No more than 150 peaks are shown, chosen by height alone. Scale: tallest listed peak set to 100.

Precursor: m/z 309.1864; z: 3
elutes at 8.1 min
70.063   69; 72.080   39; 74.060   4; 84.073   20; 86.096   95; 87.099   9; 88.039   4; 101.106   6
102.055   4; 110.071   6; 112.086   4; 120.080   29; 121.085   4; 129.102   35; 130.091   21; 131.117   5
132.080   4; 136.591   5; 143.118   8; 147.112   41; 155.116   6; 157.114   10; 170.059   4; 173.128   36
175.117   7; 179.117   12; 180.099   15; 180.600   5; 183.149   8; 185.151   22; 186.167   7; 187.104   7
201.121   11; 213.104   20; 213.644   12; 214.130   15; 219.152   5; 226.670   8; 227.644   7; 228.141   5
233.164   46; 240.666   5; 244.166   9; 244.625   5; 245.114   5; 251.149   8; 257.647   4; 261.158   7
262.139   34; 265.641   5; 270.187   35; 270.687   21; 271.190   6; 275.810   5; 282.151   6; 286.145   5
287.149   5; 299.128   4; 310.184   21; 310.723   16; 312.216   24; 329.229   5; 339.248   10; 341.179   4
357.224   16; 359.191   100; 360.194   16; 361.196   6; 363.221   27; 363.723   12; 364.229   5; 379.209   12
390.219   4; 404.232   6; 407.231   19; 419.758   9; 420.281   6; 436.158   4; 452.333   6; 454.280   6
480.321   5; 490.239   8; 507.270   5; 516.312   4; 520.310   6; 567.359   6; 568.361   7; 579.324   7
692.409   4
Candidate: SLRPLPDK
Confidence in the match: secure
Molecular formula: C41H72N12O12 | Theoretical neutral mass: 924.5393 Da | Error: -2.0 ppm | Explained intensity: 49% | Bond coverage: 7 of 7 | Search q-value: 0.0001 | Organism: Pseudomonas taiwanensis | Precursor neutral mass: 924.537 Da
Peak labels: 359.191 (y3), 86.096 (imm L/I), 70.063 (imm P), 147.112 (y1), 173.128 (a2), 129.102 (y1-H2O), 262.139 (y2), 363.221 (y6^2), 360.194 (y3 13C), 357.224 (b3), 180.099 (y3^2), 363.723 (y6^2 13C), 179.117 (b3^2), 201.121 (b2), 419.758 (y7^2), 87.099 (imm L/I 13C), 227.644 (b4^2), 567.359 (b5), 454.280 (b4), 101.106 (imm K), 361.196 (y3 13C2), 180.600 (y3^2 13C), 245.114 (y2-NH3), 329.229 (a3), 88.039 (imm D), 74.060 (y1^2), 390.219 (b7^2), 112.086 (imm R-NH3), 341.179 (y3-H2O)

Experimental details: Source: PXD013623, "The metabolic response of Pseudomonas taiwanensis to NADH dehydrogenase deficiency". Taxonomy: Pseudomonas taiwanensis. Experimental condition: strain: VLB120; material: cells. The digesting enzyme was trypsin. Instrument of acquisition: 6550 iFunnel Q-TOF LC/MS.